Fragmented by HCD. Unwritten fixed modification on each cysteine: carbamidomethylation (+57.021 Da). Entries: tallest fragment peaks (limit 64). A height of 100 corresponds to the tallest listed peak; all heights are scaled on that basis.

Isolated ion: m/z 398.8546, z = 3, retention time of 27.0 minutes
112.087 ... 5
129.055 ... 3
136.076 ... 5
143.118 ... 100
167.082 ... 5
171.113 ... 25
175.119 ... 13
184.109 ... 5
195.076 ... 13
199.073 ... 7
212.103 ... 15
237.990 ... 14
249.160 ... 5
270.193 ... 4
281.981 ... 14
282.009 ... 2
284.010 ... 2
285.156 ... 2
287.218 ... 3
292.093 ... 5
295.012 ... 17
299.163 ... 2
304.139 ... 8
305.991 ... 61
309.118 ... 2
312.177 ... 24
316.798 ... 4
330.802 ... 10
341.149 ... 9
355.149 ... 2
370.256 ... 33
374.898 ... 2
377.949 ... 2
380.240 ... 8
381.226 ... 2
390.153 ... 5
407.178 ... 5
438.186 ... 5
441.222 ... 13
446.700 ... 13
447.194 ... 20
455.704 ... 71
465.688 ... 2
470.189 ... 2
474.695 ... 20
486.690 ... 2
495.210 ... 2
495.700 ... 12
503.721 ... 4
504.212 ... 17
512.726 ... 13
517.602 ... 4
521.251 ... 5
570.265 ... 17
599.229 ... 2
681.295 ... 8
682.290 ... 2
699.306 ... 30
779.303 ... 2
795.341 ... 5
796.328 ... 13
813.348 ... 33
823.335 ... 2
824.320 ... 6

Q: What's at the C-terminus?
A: It is arginine (R).

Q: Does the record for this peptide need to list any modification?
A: Modifications to report: none.

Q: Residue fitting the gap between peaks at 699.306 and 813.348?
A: The gap comes to 114.042. The residue that fits is asparagine (N), residue mass 114.043.

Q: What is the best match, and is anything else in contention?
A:
#1 GLNPNEEEHR, probability 99%

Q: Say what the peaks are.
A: 175.119 is y(1); 312.177 is y(2); 441.222 is y(3); 570.265 is y(4); 699.306 is y(5); 813.348 is y(6); 407.178 is y(6)++; 455.704 is y(7)++; 304.139 is y(7)+++; 512.726 is y(8)++; 171.113 is b(2); 285.156 is b(3); 681.295 is y(5)-H2O; 341.149 is y(5)-H2O++; 795.341 is y(6)-H2O; 796.328 is y(6)-NH3; 446.700 is y(7)-H2O++; 447.194 is y(7)-NH3++; 503.721 is y(8)-H2O++; 504.212 is y(8)-NH3++; 143.118 is a(2); 184.109 is internal-NP-CO; 212.103 is internal-NP; 470.189 is internal-PNEE; 599.229 is internal-PNEEE; 112.087 is immonium R-NH3